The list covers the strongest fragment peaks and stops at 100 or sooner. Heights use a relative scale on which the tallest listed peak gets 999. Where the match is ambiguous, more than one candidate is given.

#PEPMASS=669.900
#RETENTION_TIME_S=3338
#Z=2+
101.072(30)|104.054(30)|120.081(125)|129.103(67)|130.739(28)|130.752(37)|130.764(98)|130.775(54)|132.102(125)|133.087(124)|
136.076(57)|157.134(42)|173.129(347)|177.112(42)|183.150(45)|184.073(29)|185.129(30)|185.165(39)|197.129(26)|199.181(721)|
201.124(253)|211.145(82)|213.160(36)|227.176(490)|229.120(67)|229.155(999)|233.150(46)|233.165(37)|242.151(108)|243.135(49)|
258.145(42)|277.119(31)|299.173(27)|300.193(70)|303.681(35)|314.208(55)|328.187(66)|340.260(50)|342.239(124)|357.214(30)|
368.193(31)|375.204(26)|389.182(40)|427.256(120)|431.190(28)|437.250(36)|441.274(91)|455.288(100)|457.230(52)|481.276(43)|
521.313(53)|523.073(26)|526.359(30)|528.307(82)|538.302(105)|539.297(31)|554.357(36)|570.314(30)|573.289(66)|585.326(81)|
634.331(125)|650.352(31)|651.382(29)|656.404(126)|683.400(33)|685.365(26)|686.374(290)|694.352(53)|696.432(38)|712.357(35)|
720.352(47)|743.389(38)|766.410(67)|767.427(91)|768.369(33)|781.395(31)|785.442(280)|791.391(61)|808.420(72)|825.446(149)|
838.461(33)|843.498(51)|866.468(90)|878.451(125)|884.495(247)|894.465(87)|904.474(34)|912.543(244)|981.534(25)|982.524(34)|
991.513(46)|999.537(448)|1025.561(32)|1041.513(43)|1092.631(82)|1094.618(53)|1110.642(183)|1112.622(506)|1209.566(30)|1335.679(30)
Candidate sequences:
1. LILDVEKTPTPL (99%)
Intensity explained: 55%
Cleavages seen: 9 of 11
Protein: Synaptic vesicle membrane protein VAT-1 homolog-like (VAT1L, Q9HCJ6)
Organism: Homo sapiens
Order not fixed by the main ion series: P9-T10
Fragment ions: 229.16 -> y2, 199.18 -> a2, 1112.62 -> y10, 227.18 -> b2, 999.54 -> y9, 785.44 -> y7, 201.12 -> internal LD-CO, 912.54 -> b8, 1110.64 -> b10, 656.40 -> y6, 132.10 -> y1, 427.26 -> y4, 455.29 -> b4, 441.27 -> internal ILDV, 767.43 -> y7-H2O, 1092.63 -> b10-H2O, 528.31 -> y5, 211.15 -> y2-H2O, 229.12 -> internal LD, 328.19 -> internal LDV, 1094.62 -> y10-H2O, 457.23 -> internal LDVE, 340.26 -> b3, 258.15 -> internal EK, 554.36 -> b5, 683.40 -> b6, 526.36 -> a5, 357.21 -> internal VEK, 981.53 -> y9-H2O

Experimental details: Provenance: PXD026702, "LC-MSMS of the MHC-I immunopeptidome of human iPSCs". The sample originates from Homo sapiens. Sample details: strain: hiPSC22; material: cells; treatment: interferon gamma; dose: 40 ng/mL; time: 72 hours; extract: MHC class I immunoprecipitation (W6/32). The peptides were analyzed without enzymatic digestion. The mass spectrometer was Q Exactive HF.